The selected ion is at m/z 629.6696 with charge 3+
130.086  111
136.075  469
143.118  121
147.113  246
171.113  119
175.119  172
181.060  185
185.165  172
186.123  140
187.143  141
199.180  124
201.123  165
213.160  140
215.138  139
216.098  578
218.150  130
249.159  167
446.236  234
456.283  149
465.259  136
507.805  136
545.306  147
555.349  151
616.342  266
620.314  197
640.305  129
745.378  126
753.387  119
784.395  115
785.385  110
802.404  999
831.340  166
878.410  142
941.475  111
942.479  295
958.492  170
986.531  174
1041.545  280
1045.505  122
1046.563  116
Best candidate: VDKIVINM[+15.9949]GVGEAVNNAK
Match confidence: high, 99%
Next best: none found
Monoisotopic mass: 1885.9931 Da
Share of listed intensity explained: 52%
Bond coverage: 11 of 17
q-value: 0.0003
Neutral mass: 1885.987 Da
Interpreted peaks:
mz,ion
130.086,y1-NH3
143.118,int(AV-CO)
147.113,y1
171.113,int(AV)
185.165,int(IV-CO)
201.123,y2-NH3
213.160,int(IV)
218.150,y2
446.236,y4
456.283,b4
465.259,b8++
545.306,y5
555.349,b5
616.342,y6
745.378,y7
784.395,y8-H2O
785.385,y8-NH3
802.404,y8
941.475,y10-NH3
958.492,y10
986.531,b9

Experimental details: The protein sample was treated with trypsin for digestion.